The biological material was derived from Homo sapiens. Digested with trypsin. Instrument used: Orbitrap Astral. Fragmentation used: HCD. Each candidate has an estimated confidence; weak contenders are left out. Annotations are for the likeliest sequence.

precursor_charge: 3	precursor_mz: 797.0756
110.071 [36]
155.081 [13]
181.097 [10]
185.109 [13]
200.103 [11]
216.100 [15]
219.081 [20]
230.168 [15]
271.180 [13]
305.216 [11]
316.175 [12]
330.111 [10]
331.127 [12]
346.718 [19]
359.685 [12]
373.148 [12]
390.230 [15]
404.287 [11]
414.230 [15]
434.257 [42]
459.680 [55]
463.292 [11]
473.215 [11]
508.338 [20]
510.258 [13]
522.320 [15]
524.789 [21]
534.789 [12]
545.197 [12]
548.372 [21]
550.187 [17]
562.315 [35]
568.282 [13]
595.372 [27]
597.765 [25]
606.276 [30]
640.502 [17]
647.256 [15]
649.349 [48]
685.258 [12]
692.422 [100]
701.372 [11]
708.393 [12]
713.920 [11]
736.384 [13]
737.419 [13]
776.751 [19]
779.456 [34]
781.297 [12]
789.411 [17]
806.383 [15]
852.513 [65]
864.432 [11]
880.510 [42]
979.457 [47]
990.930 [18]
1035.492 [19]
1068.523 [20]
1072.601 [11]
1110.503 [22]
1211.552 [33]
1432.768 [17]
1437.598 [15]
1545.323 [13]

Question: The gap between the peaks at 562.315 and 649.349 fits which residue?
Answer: Spacing 87.034 -> serine (S), residue mass 87.032.

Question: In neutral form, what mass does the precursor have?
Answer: 2388.205 Da, which is the difference m/z − 1.00728 multiplied by 3.

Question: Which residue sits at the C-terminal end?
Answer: K (lysine).

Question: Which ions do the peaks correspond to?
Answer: 508.338 -> y2 +GK(+304.21), 595.372 -> y3 +S, 692.422 -> y4 +P, 346.718 -> y4^2+, 779.456 -> y5 +S, 390.230 -> y5^2+, 880.510 -> y6 +T, 562.315 -> b3 +(+304.21)-GEA, 649.349 -> b4 +S, 736.384 -> b5 +S, 864.432 -> b6 +Q, 979.457 -> b7 +D, 1110.503 -> b8 +M, 1211.552 -> b9 +T, 463.292 -> a2, 331.127 -> internal-SQD, 305.216 -> whole tag

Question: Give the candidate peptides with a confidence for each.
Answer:
- (+304.21)-GEASSQDMTAQVTSPSGK(+304.21), probability 99%

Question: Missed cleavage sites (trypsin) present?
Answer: Missed sites: 0.